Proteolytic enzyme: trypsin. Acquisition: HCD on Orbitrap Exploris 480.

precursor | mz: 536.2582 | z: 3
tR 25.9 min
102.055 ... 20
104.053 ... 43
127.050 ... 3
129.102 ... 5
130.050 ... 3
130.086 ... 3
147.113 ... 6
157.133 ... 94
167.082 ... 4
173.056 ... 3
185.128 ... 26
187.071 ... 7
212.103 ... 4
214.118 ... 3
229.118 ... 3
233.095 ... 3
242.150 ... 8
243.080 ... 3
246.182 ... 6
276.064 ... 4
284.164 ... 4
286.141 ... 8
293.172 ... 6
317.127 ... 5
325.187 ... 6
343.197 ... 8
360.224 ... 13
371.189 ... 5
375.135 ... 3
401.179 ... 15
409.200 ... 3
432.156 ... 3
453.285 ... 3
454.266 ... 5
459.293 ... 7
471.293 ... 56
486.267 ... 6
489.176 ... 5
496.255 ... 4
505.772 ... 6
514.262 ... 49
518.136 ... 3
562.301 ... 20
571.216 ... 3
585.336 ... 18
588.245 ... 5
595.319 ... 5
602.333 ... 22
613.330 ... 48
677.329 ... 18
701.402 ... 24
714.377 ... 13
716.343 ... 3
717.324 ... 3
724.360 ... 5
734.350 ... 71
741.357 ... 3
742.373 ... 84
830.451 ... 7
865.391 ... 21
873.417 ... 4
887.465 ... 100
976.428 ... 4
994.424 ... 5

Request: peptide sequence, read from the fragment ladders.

With a charge of 3+, the precursor at m/z 536.2582 amounts to 1605.753 Da as a neutral molecule.

y ladder as read from the C-terminus, with water plus a proton (19.018) as the base:
y1 147.113: +128.095 = K
y2 246.182: +99.069 = V
y3 360.224: +114.042 = N
y4 459.293: +99.069 = V
y5 562.301: +103.008 = C
y6 677.329: +115.028 = D
y7 734.350: +57.021 = G
y8 865.391: +131.041 = M
y9 994.424: +129.033 = E
Last y ion to MH+: 612.34 = a stretch that the mass alone does not identify

The b ladder begins at 1.007 (a proton) and is read from the N-terminus:
b 401.179: +400.172 = a stretch that the mass alone does not identify
b 514.262: +113.083 = L/I
b 613.330: +99.068 = V
b 742.373: +129.043 = E
b 873.417: +131.044 = M

Partial sequence: <gap 400.172>LVEMGDCVNVK. I and L are not distinguished.

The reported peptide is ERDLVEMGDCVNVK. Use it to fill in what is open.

400.172 Da is ERD, whose residues add up to 400.171.
Peptide mass: 1605.749 Da (calculated).

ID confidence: 99%
Annotation:
- b_6, 742.373
- y_7, 734.350
- b_4, 514.262
- b_5, 613.330
- M immonium, 104.053
- y_8, 865.391
- a_1, 102.055
- y_5, 562.301
- y_6, 677.329
- a_5, 585.336
- b_3, 401.179
- y_3, 360.224
- a_6, 714.377
- y_3-NH3, 343.197
- y_4, 459.293
- y_1, 147.113
- a_4, 486.267
- y_2, 246.182
- y_1-H2O, 129.102
- b_6-H2O, 724.360
- b_5-H2O, 595.319
- y_9, 994.424
- internal-CVN, 317.127
- b_4-H2O, 496.255
- y_9-H2O, 976.428
- internal-GDC, 276.064
- b_7, 873.417
- internal-VN, 214.118
- internal-GD, 173.056
- y_1-NH3, 130.086
- y_7-NH3, 717.324
- internal-DL, 229.118
- y_7-H2O, 716.343
- internal-GDCV, 375.135
- internal-DCVN, 432.156
Probable second peptide in the scan: AIGEVMPNLK/2 at m/z 536.30, with b_2 185.128, b_3 242.150, y_4 471.293, y_5 602.333, y_6 701.402, y_8 887.465